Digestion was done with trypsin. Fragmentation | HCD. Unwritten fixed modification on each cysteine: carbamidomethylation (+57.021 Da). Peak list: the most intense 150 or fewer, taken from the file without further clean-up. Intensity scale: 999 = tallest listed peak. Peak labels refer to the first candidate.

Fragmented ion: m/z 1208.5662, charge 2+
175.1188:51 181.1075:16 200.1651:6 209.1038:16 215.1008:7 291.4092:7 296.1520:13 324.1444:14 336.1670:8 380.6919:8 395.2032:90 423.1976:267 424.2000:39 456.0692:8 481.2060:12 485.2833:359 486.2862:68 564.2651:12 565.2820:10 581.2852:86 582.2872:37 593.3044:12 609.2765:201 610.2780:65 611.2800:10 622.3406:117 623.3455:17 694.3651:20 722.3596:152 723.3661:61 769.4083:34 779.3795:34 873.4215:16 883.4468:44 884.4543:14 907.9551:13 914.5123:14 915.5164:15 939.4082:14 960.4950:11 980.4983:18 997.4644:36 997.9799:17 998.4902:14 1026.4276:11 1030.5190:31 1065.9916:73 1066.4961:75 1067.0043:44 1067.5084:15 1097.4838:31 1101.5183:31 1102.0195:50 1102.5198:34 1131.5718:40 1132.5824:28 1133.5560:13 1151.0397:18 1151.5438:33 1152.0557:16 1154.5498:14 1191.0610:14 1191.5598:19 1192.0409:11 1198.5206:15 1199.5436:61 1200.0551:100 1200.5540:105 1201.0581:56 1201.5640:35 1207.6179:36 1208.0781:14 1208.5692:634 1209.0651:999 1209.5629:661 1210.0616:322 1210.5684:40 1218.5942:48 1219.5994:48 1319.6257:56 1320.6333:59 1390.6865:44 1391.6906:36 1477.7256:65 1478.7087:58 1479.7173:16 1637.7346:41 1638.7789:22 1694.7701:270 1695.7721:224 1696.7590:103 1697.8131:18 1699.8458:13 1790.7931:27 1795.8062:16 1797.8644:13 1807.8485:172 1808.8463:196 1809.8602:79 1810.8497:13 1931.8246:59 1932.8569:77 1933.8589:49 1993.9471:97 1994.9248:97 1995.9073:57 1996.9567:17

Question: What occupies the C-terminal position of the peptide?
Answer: R (arginine).

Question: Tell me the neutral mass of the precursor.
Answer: The expression (m/z − 1.00728) × 2 evaluates to 2415.118 Da.

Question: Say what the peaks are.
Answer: y1 +R = 175.1188, y4 +PNV = 485.2833, y5 +H = 622.3406, y6 +F = 769.4083, y7 +N = 883.4468, y8 +F = 1030.5190, y9 +T = 1131.5718, y10 +S = 1218.5942, y11 +T = 1319.6257, y12 +A = 1390.6865, y13 +S = 1477.7256, y14 +C = 1637.7346, y15 +G = 1694.7701, y16 +L = 1807.8485, y17 +W = 1993.9471, y17++ = 997.4644, y18++ +H = 1065.9916, y19++ +A = 1101.5183, y20++ +V = 1151.0397, b2 +DV = 215.1008, b4 +AH = 423.1976, b5 +W = 609.2765, b6 +L = 722.3596, b7 +G = 779.3795, b8 +C = 939.4082, b9 +S = 1026.4276, b10 +A = 1097.4838, b11 +T = 1198.5206, b17 = 1931.8246, y16-NH3 = 1790.7931, a4 = 395.2032, a5 = 581.2852, a6 = 694.3651, parent-H2O++ = 1199.5436, parent-NH3++ = 1200.0551, parent++ = 1208.5692, internal AH-CO = 181.1075, internal AH = 209.1038, internal HW-CO = 296.1520, internal HW = 324.1444, b4 M+1 = 424.2000, y4 M+1 = 486.2862, a5 M+1 = 582.2872, b5 M+1 = 610.2780, b5 M+2 = 611.2800, y5 M+1 = 623.3455, b6 M+1 = 723.3661, y7 M+1 = 884.4543, y18++ M+1 = 1066.4961, y18++ M+2 = 1067.0043, y18++ M+3 = 1067.5084, y19++ M+1 = 1102.0195, y19++ M+2 = 1102.5198, y9 M+1 = 1132.5824, y20++ M+1 = 1151.5438, y20++ M+2 = 1152.0557, parent-NH3++ M+1 = 1200.5540, parent-NH3++ M+2 = 1201.0581, parent-NH3++ M+3 = 1201.5640, parent++ M+1 = 1209.0651, parent++ M+2 = 1209.5629, parent++ M+3 = 1210.0616, y10 M+1 = 1219.5994, y11 M+1 = 1320.6333, y12 M+1 = 1391.6906, y15 M+1 = 1695.7721, y16 M+1 = 1808.8463, y16 M+2 = 1809.8602, y16 M+3 = 1810.8497

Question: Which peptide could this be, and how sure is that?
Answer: DVAHWLGCSATSTFNFHPNVR (99%)

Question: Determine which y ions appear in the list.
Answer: y1, y4, y5, y6, y7, y8, y9, y10, y11, y12, y13, y14, y15, y16, y17, y18, y19 and y20.

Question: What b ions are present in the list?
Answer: b2, b4, b5, b6, b7, b8, b9, b10, b11 and b17.